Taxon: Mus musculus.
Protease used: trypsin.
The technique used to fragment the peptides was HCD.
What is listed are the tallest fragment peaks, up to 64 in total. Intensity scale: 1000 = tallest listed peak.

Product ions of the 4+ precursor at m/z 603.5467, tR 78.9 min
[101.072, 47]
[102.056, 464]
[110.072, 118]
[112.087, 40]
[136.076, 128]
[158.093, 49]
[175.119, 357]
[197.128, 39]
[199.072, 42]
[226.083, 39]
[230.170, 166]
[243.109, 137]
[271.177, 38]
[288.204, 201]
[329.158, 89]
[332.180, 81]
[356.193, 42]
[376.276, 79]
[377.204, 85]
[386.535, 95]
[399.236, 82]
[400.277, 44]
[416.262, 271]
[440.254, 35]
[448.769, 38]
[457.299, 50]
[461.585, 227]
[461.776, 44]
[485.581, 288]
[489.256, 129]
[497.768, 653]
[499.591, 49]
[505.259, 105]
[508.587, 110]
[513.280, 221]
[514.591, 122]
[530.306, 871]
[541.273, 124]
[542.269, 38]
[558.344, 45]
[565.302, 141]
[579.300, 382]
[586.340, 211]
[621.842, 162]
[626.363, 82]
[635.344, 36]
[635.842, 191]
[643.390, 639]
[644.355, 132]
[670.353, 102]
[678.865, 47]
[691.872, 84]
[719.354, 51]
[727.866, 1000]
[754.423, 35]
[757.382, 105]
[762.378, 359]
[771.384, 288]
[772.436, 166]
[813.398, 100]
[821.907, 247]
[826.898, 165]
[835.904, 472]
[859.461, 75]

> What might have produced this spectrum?
[+229.1629]-GLGEHRDYLS[+79.9663]DSELNQLR [near certain]

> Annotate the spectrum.
  101.072 Imm-Q
  102.056 Imm-E
  110.072 Imm-H
  112.087 Imm-R-NH3
  136.076 Imm-Y
  158.093 y1-NH3
  175.119 y1
  230.170 intact tag
  243.109 NQ internal
  271.177 y2-NH3
  288.204 y2
  332.180 b7 3+
  356.193 LNQ internal
  386.535 b8 3+
  399.236 y3-NH3
  400.277 b2
  416.262 y3
  440.254 b6 2+
  457.299 b3
  489.256 b7-NH3 2+
  497.768 b7 2+
  513.280 y4-NH3
  530.306 y4
  558.344 a4
  579.300 b8 2+
  586.340 b4
  626.363 y5-NH3
  635.842 b9 2+
  643.390 y5
  670.353 b10-H3PO4 2+
  727.866 b11-H3PO4 2+
  754.423 y6-H2O
  771.384 b12-H3PO4 2+
  772.436 y6
  835.904 b13-H3PO4 2+
  859.461 y7

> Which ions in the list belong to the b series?
b2, b3, b4, b6, b7, b8 and b9.